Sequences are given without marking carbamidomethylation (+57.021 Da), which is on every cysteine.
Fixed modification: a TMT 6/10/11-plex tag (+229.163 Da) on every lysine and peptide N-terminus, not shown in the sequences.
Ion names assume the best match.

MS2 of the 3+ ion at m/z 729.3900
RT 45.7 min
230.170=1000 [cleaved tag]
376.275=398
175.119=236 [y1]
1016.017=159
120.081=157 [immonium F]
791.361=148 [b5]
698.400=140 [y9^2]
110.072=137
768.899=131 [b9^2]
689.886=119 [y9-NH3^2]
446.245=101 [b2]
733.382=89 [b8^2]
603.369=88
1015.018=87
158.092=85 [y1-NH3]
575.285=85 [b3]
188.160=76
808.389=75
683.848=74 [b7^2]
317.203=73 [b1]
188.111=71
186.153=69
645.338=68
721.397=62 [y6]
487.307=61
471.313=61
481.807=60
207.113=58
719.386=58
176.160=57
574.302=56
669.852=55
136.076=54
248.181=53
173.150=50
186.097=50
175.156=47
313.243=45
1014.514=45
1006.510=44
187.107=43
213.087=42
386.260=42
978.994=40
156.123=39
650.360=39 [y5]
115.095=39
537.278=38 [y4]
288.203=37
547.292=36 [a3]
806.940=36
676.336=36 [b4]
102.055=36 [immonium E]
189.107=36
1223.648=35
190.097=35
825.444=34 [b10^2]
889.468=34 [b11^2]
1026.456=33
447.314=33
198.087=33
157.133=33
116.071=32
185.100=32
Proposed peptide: SEETDW[Dioxidation]KVAIQSFR
Posterior probability: 0.90
Molecular formula: C91[13C]8H154N22[15N]2O31 | Calculated mass: 2185.1421 Da | Precursor error: +2.8 ppm | Cleavages seen: 11 of 13 | Protein's organism: Mus musculus | Neutral mass: 2185.148 Da | Residues whose order the peaks leave open: W6-K7, S12-F13

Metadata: The sample material stems from Mus musculus. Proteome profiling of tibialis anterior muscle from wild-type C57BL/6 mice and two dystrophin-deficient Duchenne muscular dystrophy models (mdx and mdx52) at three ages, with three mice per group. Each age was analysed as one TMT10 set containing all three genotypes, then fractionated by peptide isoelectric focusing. Experimental condition: strain: C57BL/6 background; material: tibialis anterior muscle; health: mixed: healthy and Duchenne muscular dystrophy models; multiplexed genotypes: wild type, mdx, mdx52 (3 mice each); fraction: IEF fraction 59. The digest was prepared with trypsin. Which instrument and fragmentation? Q Exactive and HCD.